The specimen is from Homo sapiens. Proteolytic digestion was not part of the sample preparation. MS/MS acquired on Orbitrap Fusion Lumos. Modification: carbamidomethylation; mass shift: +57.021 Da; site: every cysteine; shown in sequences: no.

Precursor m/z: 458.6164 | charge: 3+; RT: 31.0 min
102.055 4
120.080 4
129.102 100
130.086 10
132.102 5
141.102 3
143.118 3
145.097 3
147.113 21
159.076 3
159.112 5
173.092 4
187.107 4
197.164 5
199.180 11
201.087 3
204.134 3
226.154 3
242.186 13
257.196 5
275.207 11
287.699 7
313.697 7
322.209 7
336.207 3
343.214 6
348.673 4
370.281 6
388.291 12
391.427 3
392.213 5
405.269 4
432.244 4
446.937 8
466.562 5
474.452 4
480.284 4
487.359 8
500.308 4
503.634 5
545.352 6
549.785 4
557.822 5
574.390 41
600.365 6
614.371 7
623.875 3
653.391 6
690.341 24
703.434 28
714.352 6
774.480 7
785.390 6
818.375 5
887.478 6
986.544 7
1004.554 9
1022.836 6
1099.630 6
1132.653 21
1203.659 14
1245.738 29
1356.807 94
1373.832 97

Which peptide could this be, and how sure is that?
- KLKETAESVLKK (0.99)

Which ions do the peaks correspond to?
{"129.102": "y1-H2O", "1373.832": "parent", "574.390": "y5", "1245.738": "y11", "703.434": "y6", "1132.653": "y10", "147.113": "y1", "242.186": "b2", "388.291": "y3", "275.207": "y2", "130.086": "y1-NH3", "1004.554": "y9", "487.359": "y4", "986.544": "b9", "614.371": "b11²⁺", "287.699": "y5²⁺", "1099.630": "b10", "887.478": "b8", "600.365": "b5", "370.281": "b3", "343.214": "y6-H2O²⁺", "653.391": "b6-H2O", "392.213": "b7-NH3²⁺", "557.822": "y10-H2O²⁺", "257.196": "y2-H2O", "102.055": "immonium E", "336.207": "b6²⁺"}

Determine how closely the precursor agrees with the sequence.
Error -1.2 ppm vs. calculated m/z 458.6169.

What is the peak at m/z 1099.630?
The peak at m/z 1099.630 is the ion b10, which here means the first 10 residues (KLKETAESVL), charge 1+.